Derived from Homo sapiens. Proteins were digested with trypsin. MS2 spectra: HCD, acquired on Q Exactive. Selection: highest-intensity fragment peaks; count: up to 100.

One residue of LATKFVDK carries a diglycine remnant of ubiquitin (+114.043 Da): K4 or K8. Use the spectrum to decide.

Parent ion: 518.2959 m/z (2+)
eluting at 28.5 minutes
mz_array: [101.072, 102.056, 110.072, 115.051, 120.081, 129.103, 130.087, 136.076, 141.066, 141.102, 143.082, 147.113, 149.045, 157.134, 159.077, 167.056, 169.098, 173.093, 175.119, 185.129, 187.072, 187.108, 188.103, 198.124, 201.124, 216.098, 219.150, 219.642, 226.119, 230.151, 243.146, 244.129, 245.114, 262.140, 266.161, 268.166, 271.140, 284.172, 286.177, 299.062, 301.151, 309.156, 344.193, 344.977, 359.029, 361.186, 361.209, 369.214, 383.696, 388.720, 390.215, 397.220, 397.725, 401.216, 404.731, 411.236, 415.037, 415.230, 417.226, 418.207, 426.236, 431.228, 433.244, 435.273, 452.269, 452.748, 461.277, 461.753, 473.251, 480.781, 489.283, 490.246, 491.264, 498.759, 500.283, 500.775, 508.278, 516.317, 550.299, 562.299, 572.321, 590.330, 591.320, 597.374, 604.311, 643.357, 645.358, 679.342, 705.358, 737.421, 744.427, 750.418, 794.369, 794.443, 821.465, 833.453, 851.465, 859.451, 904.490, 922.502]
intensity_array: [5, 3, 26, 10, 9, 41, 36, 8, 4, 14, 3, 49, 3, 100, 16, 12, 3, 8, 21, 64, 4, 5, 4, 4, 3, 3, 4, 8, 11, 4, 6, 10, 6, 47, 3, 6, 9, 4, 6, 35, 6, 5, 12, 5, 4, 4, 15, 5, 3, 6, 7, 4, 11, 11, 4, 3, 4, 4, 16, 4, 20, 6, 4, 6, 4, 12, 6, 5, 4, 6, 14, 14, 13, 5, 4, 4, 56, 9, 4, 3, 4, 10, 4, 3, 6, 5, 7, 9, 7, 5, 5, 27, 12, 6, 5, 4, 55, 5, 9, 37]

Site assignment: K4 (LATK[+114.0429]FVDK). Agreement with y1 at 147.113, y2 at 262.140 and y4 at 508.278 is found for K4 but not for K8.

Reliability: near certain, 99%
Marked peaks:
- 157.134: a2
- 185.129: b2
- 508.278: y4
- 851.465: y6
- 147.113: y1
- 262.140: y2
- 129.103: y1-H2O
- 922.502: y7
- 130.087: y1-NH3
- 750.418: y5
- 426.236: y6++
- 417.226: y6-H2O++
- 361.209: y3
- 489.283: int(K[+114.0429]FV)
- 491.264: int(TK[+114.0429]F)
- 452.748: y7-H2O++
- 344.193: int(TK[+114.0429])
- 590.330: int(TK[+114.0429]FV)
- 244.129: y2-H2O
- 120.081: immonium F
- 904.490: y7-H2O
- 173.093: int(AT)
- 390.215: int(K[+114.0429]F)
- 286.177: b3
- 268.166: b3-H2O
- 604.311: int(K[+114.0429]FVD)
- 245.114: y2-NH3
- 461.753: y7++
- 473.251: int(TK[+114.0429]F-H2O)
- 397.220: int(ATK[+114.0429]-H2O)
- 833.453: y6-H2O
- 415.230: int(ATK[+114.0429])
- 562.299: int(ATK[+114.0429]F)